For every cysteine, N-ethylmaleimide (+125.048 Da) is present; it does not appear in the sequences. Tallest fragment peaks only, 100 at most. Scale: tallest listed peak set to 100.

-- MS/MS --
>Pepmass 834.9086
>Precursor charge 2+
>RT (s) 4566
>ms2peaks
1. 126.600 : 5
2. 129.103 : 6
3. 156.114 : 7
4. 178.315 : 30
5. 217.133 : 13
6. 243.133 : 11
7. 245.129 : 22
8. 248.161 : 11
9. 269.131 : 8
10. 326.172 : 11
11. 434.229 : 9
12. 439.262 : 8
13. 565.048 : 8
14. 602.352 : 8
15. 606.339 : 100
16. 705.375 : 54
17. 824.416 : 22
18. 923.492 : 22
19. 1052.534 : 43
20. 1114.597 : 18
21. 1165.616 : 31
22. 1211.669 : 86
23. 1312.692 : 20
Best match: DGSPFIEVNYLGETK
ID confidence: 0.99
PTMs: none; Molecular formula: C75H113N17O26; Theoretical neutral mass: 1667.8043 Da; Mass error: -1.0 ppm; Bond coverage: 8 of 14; Measured neutral mass: 1667.803 Da; Order taken from the database: D1-S3, N9-L11, G12-E13, T14-K15
Fragment matches: 248.161 = y_2+ | 434.229 = y_4+ | 824.416 = y_7+ | 923.492 = y_8+ | 1052.534 = y_9+ | 1165.616 = y_10+ | 1312.692 = y_11+ | 705.375 = y_12++ | 129.103 = y_1-H2O+

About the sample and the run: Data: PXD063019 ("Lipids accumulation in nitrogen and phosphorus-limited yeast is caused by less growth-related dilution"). The study covers Yarrowia lipolytica and Rhodotorula toruloides. The sample: strain: IFO0880; material: cells; method: label-free data-dependent acquisition, Orbitrap Fusion Lumos. The proteins had been digested by trypsin. Spectra were acquired by HCD fragmentation.